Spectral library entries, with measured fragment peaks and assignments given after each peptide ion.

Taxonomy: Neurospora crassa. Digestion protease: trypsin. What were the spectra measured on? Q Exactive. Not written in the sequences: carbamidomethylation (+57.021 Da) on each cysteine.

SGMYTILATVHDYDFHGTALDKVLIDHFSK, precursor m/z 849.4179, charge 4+
[101.072, 9]
[102.056, 4]
[104.053, 100] immonium M
[110.072, 59] immonium H
[120.081, 43] immonium F
[127.087, 4]
[129.102, 31] y1-H2O
[130.087, 11] y1-NH3
[136.076, 65] immonium Y
[143.118, 5]
[145.061, 11] b2
[147.113, 18] y1
[155.082, 21] int. AT-H2O
[157.134, 9] int. LA-CO
[169.134, 20]
[173.092, 16] int. AT
[173.129, 10] int. TV-CO
[175.119, 27]
[183.077, 9]
[183.114, 4] int. TV-H2O
[183.150, 7]
[184.074, 35]
[185.129, 11] int. LA
[185.165, 7]
[187.145, 31] int. TI-CO
[197.129, 14] int. TI-H2O
[199.181, 13] int. IL-CO
[201.088, 9]
[201.124, 10] int. TV
[204.135, 10]
[212.104, 9]
[215.139, 21] int. TI
[226.155, 4]
[227.177, 10] int. IL
[228.135, 4]
[231.082, 10]
[234.146, 11] y2
[245.130, 4]
[247.109, 9] int. YT-H2O
[253.094, 17] int. HD
[254.151, 4]
[257.141, 5] int. FH-CO
[265.120, 12] int. YT
[267.116, 13]
[268.167, 10] int. LAT-H2O
[276.102, 31] b3
[282.183, 4]
[285.134, 17] int. FH
[286.177, 5] int. LAT
[317.219, 8]
[328.225, 8] int. TIL
[359.174, 4]
[360.193, 10]
[378.149, 4] int. MYT-H2O
[381.211, 16] y3
[388.257, 9]
[396.161, 5] int. MYT
[466.283, 7]
[518.274, 28] y4
[522.204, 5] b5-H2O
[524.249, 8]
[531.186, 10] int. HDYD
[614.344, 4]
[623.355, 5]
[633.301, 17] y5
[635.288, 8] b6-H2O
[678.252, 5]
[735.440, 24]
[746.382, 12] y6
[772.371, 9]
[786.729, 9] y20 3+
[832.455, 24] y15-NH3 2+
[833.443, 8]
[834.510, 7]
[859.471, 20] y7
[877.421, 16]
[914.816, 4] y24 3+
[914.990, 7]
[916.433, 4]
[931.556, 10]
[958.534, 11] y8
[968.490, 11]
[986.505, 9]
[988.578, 17]
[993.583, 4]
[1053.570, 4]
[1054.035, 5]
[1054.550, 4]
[1063.043, 4]
[1081.580, 12]
[1086.628, 10] y9
[1087.635, 13] y9 M+1
[1099.586, 11]
[1111.047, 9] y19 2+
[1170.595, 9] y20-H2O 2+
[1171.069, 5] y20-NH3 2+
[1179.572, 14] y20 2+
[1198.629, 9]
[1238.665, 4]
[1543.835, 4] y14
How sure: 90%